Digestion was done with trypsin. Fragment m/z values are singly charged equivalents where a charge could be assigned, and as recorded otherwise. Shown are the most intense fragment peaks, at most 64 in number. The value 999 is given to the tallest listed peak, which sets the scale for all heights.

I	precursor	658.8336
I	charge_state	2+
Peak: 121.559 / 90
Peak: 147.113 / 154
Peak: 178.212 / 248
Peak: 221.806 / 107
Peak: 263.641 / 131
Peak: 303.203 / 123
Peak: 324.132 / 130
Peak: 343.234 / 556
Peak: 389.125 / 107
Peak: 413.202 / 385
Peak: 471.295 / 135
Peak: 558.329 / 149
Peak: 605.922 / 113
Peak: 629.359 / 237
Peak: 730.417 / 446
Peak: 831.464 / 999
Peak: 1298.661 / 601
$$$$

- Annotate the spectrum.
  147.113	y1 +K
343.234	y3 +PV
471.295	y5 +GA
558.329	y6 +S
629.359	y7 +A
730.417	y8 +T
831.464	y9 +T

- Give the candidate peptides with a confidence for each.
  QNGWTTASGAPVK [confident]

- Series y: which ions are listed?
  y1, y3, y5, y6, y7, y8 and y9.

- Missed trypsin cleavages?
  No.

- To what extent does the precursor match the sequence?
  Error in ppm: +0.4 (calculated m/z 658.8333).